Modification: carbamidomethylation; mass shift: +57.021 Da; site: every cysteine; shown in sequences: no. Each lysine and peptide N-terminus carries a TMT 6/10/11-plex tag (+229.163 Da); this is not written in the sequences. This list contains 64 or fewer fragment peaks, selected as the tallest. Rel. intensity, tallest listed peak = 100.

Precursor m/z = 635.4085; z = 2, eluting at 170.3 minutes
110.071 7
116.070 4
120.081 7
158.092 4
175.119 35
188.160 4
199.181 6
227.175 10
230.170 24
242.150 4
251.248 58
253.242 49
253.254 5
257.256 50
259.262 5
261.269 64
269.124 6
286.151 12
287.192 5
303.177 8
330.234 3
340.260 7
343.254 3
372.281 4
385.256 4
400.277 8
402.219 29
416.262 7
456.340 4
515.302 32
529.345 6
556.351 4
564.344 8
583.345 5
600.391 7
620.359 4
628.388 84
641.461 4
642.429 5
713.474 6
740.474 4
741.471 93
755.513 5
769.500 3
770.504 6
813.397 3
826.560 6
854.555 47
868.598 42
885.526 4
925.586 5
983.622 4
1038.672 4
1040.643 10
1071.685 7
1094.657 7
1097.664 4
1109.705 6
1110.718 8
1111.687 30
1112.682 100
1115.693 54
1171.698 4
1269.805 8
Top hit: GDLLLLIQR
Probability correct: 99%
Lower-ranked matches: none
Modified residues: only the fixed ones | Precursor mass error: +0.4 ppm | Explained intensity: 45% | Backbone bonds with an ion: 8 of 8 | Protein: Spectrin beta (MGAL_10B018928, A0A8B6F9T9) | Precursor neutral mass: 1268.802 Da
Assigned peaks:
* 175.119 = y(1)
* 303.177 = y(2)
* 416.262 = y(3)
* 529.345 = y(4)
* 642.429 = y(5)
* 755.513 = y(6)
* 868.598 = y(7)
* 983.622 = y(8)
* 287.192 = b(1)
* 402.219 = b(2)
* 515.302 = b(3)
* 628.388 = b(4)
* 741.471 = b(5)
* 854.555 = b(6)
* 158.092 = y(1)-NH3
* 286.151 = y(2)-NH3
* 600.391 = a(4)
* 713.474 = a(5)
* 826.560 = a(6)
* 1269.805 = parent
* 340.260 = int. LLL
* 230.170 = tag ion

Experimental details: This one is from Mytilus galloprovincialis. The sample: run type: fraction series; material: gills; mixed conditions: control, solvent control (acetone) and TDCPP 10 µg/L at 7 and 28 days; extract: high pH reversed-phase peptide fraction; fraction: fraction 7. Peptides were produced with trypsin as the protease. Instrument used: LTQ Orbitrap Elite.